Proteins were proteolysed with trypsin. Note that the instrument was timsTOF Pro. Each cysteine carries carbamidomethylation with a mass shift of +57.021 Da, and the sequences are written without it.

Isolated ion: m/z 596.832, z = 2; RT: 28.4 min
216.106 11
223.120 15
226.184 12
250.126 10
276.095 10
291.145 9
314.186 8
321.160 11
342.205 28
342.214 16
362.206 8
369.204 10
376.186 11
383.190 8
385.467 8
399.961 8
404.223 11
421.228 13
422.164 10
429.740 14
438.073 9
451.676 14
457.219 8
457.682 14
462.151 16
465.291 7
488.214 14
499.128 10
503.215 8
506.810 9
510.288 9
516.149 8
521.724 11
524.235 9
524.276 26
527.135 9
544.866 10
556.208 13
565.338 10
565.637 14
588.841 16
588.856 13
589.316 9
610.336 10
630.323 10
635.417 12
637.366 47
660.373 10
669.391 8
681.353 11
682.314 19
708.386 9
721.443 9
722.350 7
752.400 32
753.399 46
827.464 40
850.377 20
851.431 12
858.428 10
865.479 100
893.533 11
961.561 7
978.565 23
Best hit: DVIIDIVSYR 0.98
Molecular formula: C54H89N13O17 | Monoisotopic mass: 1191.6499 Da | Intensity explained: 29% | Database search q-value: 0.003 | Residues whose order the peaks leave open: D1-V2, V7-R10
Peak labels:
- 321.160: y2-NH3
- 342.205: IID internal
- 524.276: y4
- 637.366: y5
- 669.391: b6
- 752.400: y6
- 865.479: y7
- 978.565: y8